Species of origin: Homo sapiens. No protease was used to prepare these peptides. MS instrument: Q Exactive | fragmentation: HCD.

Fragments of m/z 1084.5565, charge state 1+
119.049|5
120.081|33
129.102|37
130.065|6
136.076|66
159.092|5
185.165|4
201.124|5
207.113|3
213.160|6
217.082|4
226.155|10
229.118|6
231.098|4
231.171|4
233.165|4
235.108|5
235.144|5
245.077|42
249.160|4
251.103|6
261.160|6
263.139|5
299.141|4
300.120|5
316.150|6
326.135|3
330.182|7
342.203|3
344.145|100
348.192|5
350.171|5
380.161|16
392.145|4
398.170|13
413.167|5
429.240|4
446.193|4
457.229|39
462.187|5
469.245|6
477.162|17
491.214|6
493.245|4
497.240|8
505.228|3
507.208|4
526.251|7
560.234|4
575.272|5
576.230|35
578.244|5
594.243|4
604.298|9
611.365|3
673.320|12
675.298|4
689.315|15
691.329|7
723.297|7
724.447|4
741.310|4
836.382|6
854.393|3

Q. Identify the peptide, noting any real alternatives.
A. DEVIFSYVL
Estimated confidence: very high
Also possible: none

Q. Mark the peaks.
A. 120.081 -> imm F; 136.076 -> imm Y; 201.124 -> internal EV-CO; 207.113 -> internal FS-CO; 213.160 -> y2-H2O; 217.082 -> a2; 229.118 -> internal EV; 231.171 -> y2; 233.165 -> internal IF-CO; 235.108 -> internal FS; 235.144 -> internal YV-CO; 245.077 -> b2; 251.103 -> internal SY; 261.160 -> internal IF; 263.139 -> internal YV; 316.150 -> a3; 330.182 -> internal IFS-H2O; 342.203 -> internal EVI; 344.145 -> b3; 348.192 -> internal IFS; 350.171 -> internal SYV; 380.161 -> internal FSY-H2O; 398.170 -> internal FSY; 457.229 -> b4; 497.240 -> internal FSYV; 604.298 -> b5; 673.320 -> b6-H2O; 691.329 -> b6; 836.382 -> b7-H2O; 854.393 -> b7

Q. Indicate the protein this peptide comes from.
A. CUE domain-containing protein 2 (CUEDC2, Q9H467), residues 28 to 36.

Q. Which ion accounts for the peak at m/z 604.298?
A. m/z 604.298 corresponds to b5, i.e. the first 5 residues (DEVIF), charge 1+.

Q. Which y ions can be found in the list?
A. y2.

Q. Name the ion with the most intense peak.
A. That's b3 at m/z 344.145, in other words the first 3 residues (DEV), charge 1+.